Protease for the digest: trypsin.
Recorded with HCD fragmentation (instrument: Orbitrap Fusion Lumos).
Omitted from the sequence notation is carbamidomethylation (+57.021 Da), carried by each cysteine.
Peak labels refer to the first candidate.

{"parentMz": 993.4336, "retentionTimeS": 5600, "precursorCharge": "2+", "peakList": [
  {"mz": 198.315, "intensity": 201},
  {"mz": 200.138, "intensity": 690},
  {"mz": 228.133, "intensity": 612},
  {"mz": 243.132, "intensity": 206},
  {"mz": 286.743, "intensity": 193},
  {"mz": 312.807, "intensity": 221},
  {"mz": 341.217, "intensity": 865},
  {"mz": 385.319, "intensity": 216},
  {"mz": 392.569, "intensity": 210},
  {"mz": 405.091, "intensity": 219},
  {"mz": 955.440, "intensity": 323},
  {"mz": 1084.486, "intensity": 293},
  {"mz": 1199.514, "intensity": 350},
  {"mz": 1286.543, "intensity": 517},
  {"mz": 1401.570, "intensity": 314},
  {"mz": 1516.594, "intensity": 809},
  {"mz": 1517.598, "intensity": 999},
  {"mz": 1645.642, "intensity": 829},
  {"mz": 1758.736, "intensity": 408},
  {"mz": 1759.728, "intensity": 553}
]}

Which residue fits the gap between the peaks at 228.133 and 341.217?
A gap of 113.084 fits leucine or isoleucine (L/I), residue mass 113.084.

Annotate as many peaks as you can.
y12 13C (1517.598); b3 (341.217); y13 (1645.642); y12 (1516.594); a2 (200.138); b2 (228.133); y14 13C (1759.728); y10 (1286.543); y14 (1758.736); y9 (1199.514); y7 (955.440); y11 (1401.570); y8 (1084.486); int(LE) (243.132)

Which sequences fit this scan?
1. NLLEDDSDEEEDFFLR (almost certain)

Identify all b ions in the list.
b2 and b3.

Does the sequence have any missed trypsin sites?
The peptide contains none.

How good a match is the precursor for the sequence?
m/z calculated: 993.4342. Resulting error: -0.6 ppm.

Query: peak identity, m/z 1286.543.
The m/z 1286.543 peak is y10, meaning the last 10 residues (SDEEEDFFLR), charge 1+.